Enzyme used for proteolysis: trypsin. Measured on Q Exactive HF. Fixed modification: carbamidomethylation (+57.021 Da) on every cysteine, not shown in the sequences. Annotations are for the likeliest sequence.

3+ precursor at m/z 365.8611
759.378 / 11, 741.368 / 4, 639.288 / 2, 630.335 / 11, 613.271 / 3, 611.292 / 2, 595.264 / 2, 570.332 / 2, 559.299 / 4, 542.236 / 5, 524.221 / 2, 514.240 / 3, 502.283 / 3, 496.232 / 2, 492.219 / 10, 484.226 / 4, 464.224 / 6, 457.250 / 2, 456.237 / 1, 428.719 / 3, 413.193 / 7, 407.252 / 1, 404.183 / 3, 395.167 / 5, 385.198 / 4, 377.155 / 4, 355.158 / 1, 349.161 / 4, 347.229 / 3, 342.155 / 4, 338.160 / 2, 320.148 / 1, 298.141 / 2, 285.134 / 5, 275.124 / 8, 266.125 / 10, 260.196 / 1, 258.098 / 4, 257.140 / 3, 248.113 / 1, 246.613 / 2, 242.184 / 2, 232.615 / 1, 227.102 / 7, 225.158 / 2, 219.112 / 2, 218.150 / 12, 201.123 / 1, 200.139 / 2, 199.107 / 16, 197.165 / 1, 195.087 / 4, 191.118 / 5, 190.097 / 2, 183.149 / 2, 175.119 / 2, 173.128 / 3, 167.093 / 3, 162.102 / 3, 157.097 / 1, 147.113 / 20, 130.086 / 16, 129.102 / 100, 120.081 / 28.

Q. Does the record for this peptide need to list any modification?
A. Modifications to report: none.

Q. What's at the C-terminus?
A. That is lysine (K).

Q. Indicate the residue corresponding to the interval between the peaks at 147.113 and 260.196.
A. Observed difference: 113.083. Matching residue: leucine or isoleucine (L/I). Residue mass: 113.084.

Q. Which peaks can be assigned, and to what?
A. 120.081 (F immonium); 129.102 (y1-H2O); 130.086 (y1-NH3); 147.113 (y1); 242.184 (y2-H2O); 260.196 (y2); 275.124 (b2); 347.229 (y3); 404.183 (b3-H2O)

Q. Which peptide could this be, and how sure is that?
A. HHFNNVSLK 99%

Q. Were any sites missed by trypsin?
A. There are none.